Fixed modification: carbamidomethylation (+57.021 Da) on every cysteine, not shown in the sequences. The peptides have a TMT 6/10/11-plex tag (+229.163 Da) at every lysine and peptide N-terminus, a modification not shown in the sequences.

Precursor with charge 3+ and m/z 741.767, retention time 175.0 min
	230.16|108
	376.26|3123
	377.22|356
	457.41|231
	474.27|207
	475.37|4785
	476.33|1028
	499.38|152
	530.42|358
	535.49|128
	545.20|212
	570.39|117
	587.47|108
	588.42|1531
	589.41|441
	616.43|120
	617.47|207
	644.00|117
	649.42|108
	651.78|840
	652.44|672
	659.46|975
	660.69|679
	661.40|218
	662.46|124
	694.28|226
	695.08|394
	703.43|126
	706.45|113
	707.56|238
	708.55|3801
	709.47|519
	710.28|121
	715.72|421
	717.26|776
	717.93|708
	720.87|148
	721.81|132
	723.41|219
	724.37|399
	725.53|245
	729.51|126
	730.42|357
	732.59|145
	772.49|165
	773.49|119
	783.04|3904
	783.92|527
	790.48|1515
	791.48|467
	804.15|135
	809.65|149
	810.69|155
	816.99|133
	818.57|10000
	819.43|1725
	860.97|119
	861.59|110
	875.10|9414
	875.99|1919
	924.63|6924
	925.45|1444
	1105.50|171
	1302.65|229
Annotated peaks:
818.57  b13^2
875.10  b14^2
924.63  b15^2
475.37  y2
783.04  b12^2
708.55  b11-H2O^2
376.26  y1
588.42  y3
790.48  y5
476.33  y2 13C
659.46  y4
651.78  b10-H2O^2
791.48  y5 13C
589.41  y3 13C
377.22  y1 13C
457.41  y2-H2O
1302.65  b10-H2O
617.47  b9^2
499.38  b3
Proposed sequence: AVVYS(+27.99)NTIQSIMAIVK
Confidence in the match: about even
Could also be: AVVYSNT(+27.99)IQSIMAIVK (about even)
Localization is not certain.
Precursor neutral mass: 2222.279 Da

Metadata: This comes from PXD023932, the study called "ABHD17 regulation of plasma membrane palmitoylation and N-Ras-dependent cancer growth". Organism of origin: Homo sapiens. Recorded for this sample: strain: OCI-AML3; material: cells. Proteins were proteolysed with trypsin. Fragmentation type: CID. Fragment tolerance: 0.5 m/z.